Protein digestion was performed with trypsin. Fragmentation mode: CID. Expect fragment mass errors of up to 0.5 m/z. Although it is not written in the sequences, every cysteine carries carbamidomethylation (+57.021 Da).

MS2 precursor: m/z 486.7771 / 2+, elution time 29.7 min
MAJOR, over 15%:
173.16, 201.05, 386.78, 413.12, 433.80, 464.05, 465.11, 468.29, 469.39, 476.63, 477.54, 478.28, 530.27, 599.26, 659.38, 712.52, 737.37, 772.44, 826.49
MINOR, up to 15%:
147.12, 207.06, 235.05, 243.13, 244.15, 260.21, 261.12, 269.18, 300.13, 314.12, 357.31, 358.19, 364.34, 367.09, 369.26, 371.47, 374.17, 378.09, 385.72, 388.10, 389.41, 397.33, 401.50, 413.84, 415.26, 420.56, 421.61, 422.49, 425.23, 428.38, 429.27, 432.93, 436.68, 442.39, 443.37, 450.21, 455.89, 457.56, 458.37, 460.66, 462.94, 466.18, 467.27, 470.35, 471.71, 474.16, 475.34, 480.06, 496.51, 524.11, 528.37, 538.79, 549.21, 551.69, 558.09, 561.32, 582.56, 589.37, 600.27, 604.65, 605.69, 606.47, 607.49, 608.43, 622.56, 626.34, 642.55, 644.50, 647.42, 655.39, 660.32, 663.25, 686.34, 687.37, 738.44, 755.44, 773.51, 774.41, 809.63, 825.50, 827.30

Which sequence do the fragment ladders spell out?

The precursor at m/z 486.7771, charge 2+, has a neutral mass of 971.540 Da.

y series, C-terminal end first, starting from the mass of water plus a proton (19.018):
y1 147.12: +128.10 = K/Q
y2 261.12: +114.00 = N
y3 374.17: +113.05 = L/I
y4 530.27: +156.10 = R
y5 659.38: +129.11 = E
y6 772.44: +113.06 = L/I
From the end of the y ladder to the whole peptide (MH+): 200.11 = a gap that could be A + E, or L/I + S, or T + V

Reading the b ions from the N-terminus, with a proton (1.007) as the start:
b2 201.05: +200.04 = a gap that could be A + E, or L/I + S, or T + V
b3 314.12: +113.07 = L/I
b5 599.26: +285.14 = a gap that could be E + R, or V + W
b6 712.52: +113.26 = L/I
b7 826.49: +113.97 = N
From the last b ion up to MH+ less water: 128.05 = K/Q

Together the steps give [gap 200.04]LERLN(K/Q), with each open stretch written as its mass. Any L could be I.

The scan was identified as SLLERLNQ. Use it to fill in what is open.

- SL: calculated 200.116, observed 200.04
Total: 971.540 Da calculated, 971.540 Da from the precursor.

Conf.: 0.99
Interpreted peaks:
147.12,y1
261.12,y2
374.17,y3
530.27,y4
659.38,y5
772.44,y6
386.78,y6²⁺
201.05,b2
314.12,b3
599.26,b5
712.52,b6
826.49,b7
425.23,b4-H2O
173.16,a2
443.37,b4 or y7²⁺
477.54,p-H2O²⁺
600.27,b5 iso1
660.32,y5 iso1
773.51,y6 iso1
827.30,b7 iso1